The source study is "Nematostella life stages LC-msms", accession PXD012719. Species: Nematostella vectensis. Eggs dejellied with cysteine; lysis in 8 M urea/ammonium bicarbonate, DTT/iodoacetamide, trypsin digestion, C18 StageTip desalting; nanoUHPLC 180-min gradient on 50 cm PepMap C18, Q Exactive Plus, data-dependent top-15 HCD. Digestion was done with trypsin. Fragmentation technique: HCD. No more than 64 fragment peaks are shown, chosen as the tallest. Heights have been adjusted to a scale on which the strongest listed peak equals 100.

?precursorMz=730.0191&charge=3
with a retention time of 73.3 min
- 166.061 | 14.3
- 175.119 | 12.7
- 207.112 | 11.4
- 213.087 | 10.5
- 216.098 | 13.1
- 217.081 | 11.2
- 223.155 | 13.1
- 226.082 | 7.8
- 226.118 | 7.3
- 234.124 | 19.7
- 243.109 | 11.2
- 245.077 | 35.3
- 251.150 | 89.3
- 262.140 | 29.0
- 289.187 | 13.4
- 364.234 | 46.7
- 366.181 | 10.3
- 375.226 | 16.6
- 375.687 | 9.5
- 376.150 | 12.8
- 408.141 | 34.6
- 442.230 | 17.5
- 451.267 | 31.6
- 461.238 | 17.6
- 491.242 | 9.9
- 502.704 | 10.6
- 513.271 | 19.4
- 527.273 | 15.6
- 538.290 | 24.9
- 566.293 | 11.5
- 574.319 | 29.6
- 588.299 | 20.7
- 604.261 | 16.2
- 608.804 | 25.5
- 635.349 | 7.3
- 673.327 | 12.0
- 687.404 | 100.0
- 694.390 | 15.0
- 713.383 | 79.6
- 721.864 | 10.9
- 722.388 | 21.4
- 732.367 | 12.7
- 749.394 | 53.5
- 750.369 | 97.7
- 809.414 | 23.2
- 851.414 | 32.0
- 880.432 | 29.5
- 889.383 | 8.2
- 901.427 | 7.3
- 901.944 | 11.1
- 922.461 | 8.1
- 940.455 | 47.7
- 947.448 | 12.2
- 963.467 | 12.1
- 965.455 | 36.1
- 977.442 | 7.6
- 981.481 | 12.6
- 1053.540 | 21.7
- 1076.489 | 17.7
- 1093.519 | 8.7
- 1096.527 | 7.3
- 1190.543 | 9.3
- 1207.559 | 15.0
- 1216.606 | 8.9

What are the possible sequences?
LHISPSNMTNQNTPDYLDK, 99%

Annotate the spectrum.
internal PD	213.087
internal TN	216.098
a2	223.155
internal NQ	243.109
b2	251.150
y2	262.140
b3	364.234
y3	375.226
y6²⁺	375.687
internal PDY	376.150
b4	451.267
b9²⁺	491.242
y4	538.290
internal PDYLD	604.261
b6	635.349
b7-NH3	732.367
b7	749.394
y6	750.369
y7	851.414
b8	880.432
y8-H2O	947.448
b9-H2O	963.467
y8	965.455
b9	981.481
y9-NH3	1076.489
y9	1093.519
y10-NH3	1190.543
y10	1207.559

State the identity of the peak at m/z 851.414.
What appears at m/z 851.414 is y7, namely the last 7 residues (TPDYLDK), charge 1+.